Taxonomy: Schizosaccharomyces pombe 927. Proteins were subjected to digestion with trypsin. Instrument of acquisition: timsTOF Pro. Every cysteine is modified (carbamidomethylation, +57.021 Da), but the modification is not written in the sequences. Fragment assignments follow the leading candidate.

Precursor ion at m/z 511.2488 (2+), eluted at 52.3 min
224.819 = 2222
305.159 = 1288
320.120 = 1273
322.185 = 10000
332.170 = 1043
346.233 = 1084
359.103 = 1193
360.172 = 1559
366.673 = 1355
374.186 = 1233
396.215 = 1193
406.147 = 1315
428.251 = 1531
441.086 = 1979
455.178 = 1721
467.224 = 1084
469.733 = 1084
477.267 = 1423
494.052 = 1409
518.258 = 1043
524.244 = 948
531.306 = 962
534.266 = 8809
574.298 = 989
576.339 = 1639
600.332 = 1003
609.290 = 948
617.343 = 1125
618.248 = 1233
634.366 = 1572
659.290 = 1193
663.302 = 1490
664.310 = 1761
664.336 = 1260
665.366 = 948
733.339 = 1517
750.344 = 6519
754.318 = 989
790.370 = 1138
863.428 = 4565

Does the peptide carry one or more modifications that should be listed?
Modifications to report: none.

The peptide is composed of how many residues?
A total of 9 residues.

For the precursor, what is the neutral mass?
The value is 1020.483 Da, the product of (m/z − 1.00728) and 2.

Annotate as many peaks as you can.
305.159,y2-NH3
322.185,y2
366.673,y6-H2O++
534.266,y4
663.302,y5
750.344,y6
863.428,y7

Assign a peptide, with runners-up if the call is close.
SALSEPDFR (secure, 99%)

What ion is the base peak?
For m/z 322.185, the assignment is y2: the last 2 residues (FR), charge 1+.